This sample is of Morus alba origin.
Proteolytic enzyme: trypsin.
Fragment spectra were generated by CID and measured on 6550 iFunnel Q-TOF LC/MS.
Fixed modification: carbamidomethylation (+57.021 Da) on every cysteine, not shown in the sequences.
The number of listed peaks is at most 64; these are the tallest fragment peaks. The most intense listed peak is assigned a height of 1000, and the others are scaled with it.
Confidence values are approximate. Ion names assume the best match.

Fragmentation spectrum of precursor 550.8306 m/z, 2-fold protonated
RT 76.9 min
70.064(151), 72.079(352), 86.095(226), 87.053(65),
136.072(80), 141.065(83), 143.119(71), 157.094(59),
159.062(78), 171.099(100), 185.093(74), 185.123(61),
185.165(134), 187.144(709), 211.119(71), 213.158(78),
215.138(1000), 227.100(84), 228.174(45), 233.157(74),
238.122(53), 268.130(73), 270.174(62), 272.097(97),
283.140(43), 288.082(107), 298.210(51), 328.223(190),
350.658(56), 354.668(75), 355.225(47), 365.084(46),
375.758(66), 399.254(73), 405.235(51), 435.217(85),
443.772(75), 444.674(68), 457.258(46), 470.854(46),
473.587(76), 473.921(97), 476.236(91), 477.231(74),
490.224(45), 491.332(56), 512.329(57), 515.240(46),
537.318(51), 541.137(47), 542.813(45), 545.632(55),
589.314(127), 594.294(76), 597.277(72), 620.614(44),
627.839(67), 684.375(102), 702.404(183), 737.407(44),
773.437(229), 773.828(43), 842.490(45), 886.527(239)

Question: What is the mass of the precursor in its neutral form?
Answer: With 1.00728 as the proton mass, (m/z − 1.00728) × 2 = 1099.647 Da.

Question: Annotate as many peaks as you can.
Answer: 476.236 [y4], 589.314 [y5], 702.404 [y6], 773.437 [y7], 886.527 [y8], 443.772 [y8++], 215.138 [b2], 328.223 [b3], 399.254 [b4], 187.144 [a2], 298.210 [int LLA], 86.095 [immonium L/I]

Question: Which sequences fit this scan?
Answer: TLLALIEEAK
Match confidence: 98%

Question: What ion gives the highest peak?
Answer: Ion: b2. m/z: 215.138. Corresponds to the first 2 residues (TL), charge 1+.

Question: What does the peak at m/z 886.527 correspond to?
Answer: At m/z 886.527 the ion is y8, which denotes the last 8 residues (LALIEEAK), charge 1+.